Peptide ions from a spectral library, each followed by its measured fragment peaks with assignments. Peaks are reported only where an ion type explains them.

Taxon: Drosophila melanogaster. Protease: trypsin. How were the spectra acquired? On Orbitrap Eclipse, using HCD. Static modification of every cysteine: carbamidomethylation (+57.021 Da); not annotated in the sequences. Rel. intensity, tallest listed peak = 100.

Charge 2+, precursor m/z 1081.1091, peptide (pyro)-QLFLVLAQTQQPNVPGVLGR
- 598.367 (100) <y6>
- 908.530 (79) <y9>
- 584.344 (65) <b5>
- 485.276 (64) <b4>
- 697.429 (32) <b6>
- 1265.693 (29) <y12>
- 457.281 (28) <a4>
- 1464.790 (26) <b13>
- 372.192 (26) <b3>
- 1036.589 (20) <y10>
- 1577.875 (17) <y15>
- 232.140 (15) <y2>
- 1393.751 (15) <y13>
- 1164.647 (13) <y11>
- 345.223 (11) <y3>
- 556.348 (11) <a5>
- 768.464 (9) <b7>
- 175.118 (7) <y1>
- 1376.728 (7) <y13-NH3>
- 1019.566 (6) <y10-NH3>
- 1147.621 (6) <y11-NH3>
- 1560.843 (6) <y15-NH3>
- 254.150 (6) <internal VPG>
- 581.338 (4) <y6-NH3>
- 344.196 (4) <a3>
- 340.162 (4) <internal QPN>
- 311.171 (3) <internal PNV>
- 284.198 (3) <internal VLA>
- 185.129 (3) <internal LA>
Conf.: near certain

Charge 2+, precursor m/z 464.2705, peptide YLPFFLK
- 136.076 (100) <Imm-Y>
- 249.159 (75) <a2>
- 651.385 (54) <y5>
- 392.196 (42) <internal PFF>
- 407.265 (22) <y3>
- 554.332 (18) <y4>
- 326.197 (12) <y5²⁺>
- 129.102 (12) <y1-H2O>
- 120.081 (12) <Imm-F>
- 147.113 (11) <y1>
- 505.281 (11) <internal LPFF>
- 260.197 (10) <y2>
- 277.155 (8) <b2>
- 130.086 (5) <y1-NH3>
- 764.466 (3) <y6>
- 358.212 (2) <internal LPF>
- 242.186 (2) <y2-H2O>
Conf.: near certain

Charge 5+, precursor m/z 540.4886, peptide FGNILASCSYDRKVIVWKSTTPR
- 561.299 (100) <y5>
- 319.141 (60) <b3>
- 875.474 (58) <y7>
- 719.044 (53) <y18³⁺+i>
- 689.394 (51) <y6>
- 695.365 (39) <y17³⁺+i>
- 404.230 (38) <a4>
- 718.709 (35) <y18³⁺>
- 432.225 (29) <b4>
- 695.030 (24) <y17³⁺>
- 974.541 (21) <y8>
- 756.738 (20) <y19³⁺+i>
- 613.011 (18) <y15³⁺+i>
- 474.268 (17) <y4>
- 205.097 (16) <b2>
- 612.676 (14) <y15³⁺>
- 666.020 (13) <y16³⁺>
- 159.092 (12) <Imm-W>
- 438.241 (11) <y7²⁺>
- 756.403 (11) <y19³⁺>
- 918.509 (11) <y15²⁺>
- 285.157 (11) <internal GNI>
- 545.310 (9) <b5>
- 177.102 (9) <a2>
- 1087.625 (8) <y9>
- 272.173 (7) <y2>
- 175.119 (7) <y1>
- 255.146 (7) <y2-NH3>
- 528.282 (7) <b5-NH3>
- 1042.542 (7) <y17²⁺+i>
- 487.775 (7) <y8²⁺>
- 735.950 (6) <y12²⁺>
- 517.314 (6) <a5>
- 373.221 (6) <y3>
- 345.201 (5) <y6²⁺>
- 1042.040 (5) <y17²⁺>
- 543.291 (5) <y5-H2O>
- 874.990 (4) <y14²⁺>
Conf.: near certain

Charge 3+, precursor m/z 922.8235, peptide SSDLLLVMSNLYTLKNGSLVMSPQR
- 1088.548 (100) <y10>
- 290.098 (97) <b3>
- 1069.555 (90) <y19²⁺>
- 1126.097 (84) <y20²⁺>
- 1020.022 (80) <y18²⁺>
- 403.182 (66) <b4>
- 516.266 (62) <b5>
- 1216.643 (60) <y11>
- 1430.774 (53) <y13>
- 391.197 (51) <internal NLY>
- 974.505 (51) <y9>
- 954.501 (44) <y17²⁺>
- 1329.728 (43) <y12>
- 1593.836 (41) <y14>
- 618.302 (39) <y5>
- 228.134 (39) <internal NL>
- 487.261 (36) <y4>
- 272.088 (35) <b3-H2O>
- 629.349 (35) <b6>
- 375.187 (33) <a4>
- 717.370 (31) <y6>
- 498.255 (28) <b5-H2O>
- 1182.638 (27) <y21²⁺>
- 227.175 (25) <internal LL>
- 400.230 (24) <y3>
- 830.452 (19) <y7>
- 611.338 (18) <b6-H2O>
- 201.123 (18) <internal SL>
- 917.483 (16) <y8>
- 229.118 (15) <internal DL>
- 199.180 (15) <internal LL-CO>
- 385.172 (15) <b4-H2O>
- 1061.045 (15) <y19-NH3²⁺>
- 1011.514 (14) <y18-NH3²⁺>
- 1117.587 (14) <y20-NH3²⁺>
- 342.201 (14) <internal DLL>
- 316.150 (12) <internal SDL>
- 728.417 (12) <b7>
- 910.984 (12) <y16²⁺>
- 333.122 (12) <internal MSN>
- 175.119 (11) <y1>
- 446.206 (11) <internal MSNL>
- 608.828 (10) <y11²⁺>
- 601.356 (10) <a6>
- 854.467 (10) <y15²⁺+i>
- 383.203 (10) <y3-NH3>
- 315.167 (9) <internal SNL>
- 213.159 (9) <internal LV>
- 715.890 (9) <y13²⁺>
- 200.139 (8) <internal NL-CO>
- 797.422 (8) <y14²⁺>
- 429.234 (8) <internal SDLL>
- 185.164 (8) <internal LV-CO>
- 1071.522 (8) <y10-NH3>
- 157.060 (8) <b2-H2O>
- 277.155 (7) <internal LY>
- 1706.921 (7) <y15>
- 945.494 (7) <y17-H2O²⁺>
- 902.468 (7) <y16-NH3²⁺>
- 202.082 (7) <internal SN>
- 1413.742 (7) <y13-NH3>
- 183.112 (6) <internal SL-H2O>
- 340.258 (6) <internal LLL>
- 710.405 (6) <b7-H2O>
- 853.966 (6) <y15²⁺>
- 1011.016 (6) <y18-H2O²⁺>
Conf.: near certain